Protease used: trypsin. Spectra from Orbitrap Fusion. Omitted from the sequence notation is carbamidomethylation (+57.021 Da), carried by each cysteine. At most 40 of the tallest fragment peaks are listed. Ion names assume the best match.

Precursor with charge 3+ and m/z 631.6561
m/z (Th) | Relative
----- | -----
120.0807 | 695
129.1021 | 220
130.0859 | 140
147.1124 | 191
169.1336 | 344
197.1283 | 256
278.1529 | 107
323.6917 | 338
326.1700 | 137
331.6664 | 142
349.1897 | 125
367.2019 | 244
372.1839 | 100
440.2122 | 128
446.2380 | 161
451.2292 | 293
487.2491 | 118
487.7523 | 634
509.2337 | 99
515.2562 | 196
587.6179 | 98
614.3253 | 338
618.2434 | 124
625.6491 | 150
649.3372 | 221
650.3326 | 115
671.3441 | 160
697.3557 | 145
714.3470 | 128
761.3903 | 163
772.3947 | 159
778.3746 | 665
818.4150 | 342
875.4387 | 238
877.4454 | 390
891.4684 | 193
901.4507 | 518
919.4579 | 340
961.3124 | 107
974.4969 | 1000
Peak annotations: y1 = 147.1124, y2 = 278.1529, y3 = 349.1897, y6 = 649.3372, y7 = 778.3746, y8 = 877.4454, y9 = 974.4969, y9 2+ = 487.7523, b4 = 515.2562, b5 = 614.3253, b6 = 761.3903, b7 = 818.4150, b8 = 919.4579, y1-H2O = 129.1021, y1-NH3 = 130.0859, b8-H2O = 901.4507, b8-H2O 2+ = 451.2292, b13-H2O 2+ = 714.3470, a8 = 891.4684, prec-H2O 3+ = 625.6491, internal PV-CO = 169.1336, internal PV = 197.1283, internal PVE = 326.1700, internal PVEN = 440.2122, immonium F = 120.0807
Top candidate: KRDDVFGTPVENSVAMK (confident, 99%)
Formula: C81H133N23O27S | Precursor mass error: +0.1 ppm | Stretches of unproven order: K1-D4, N12-V14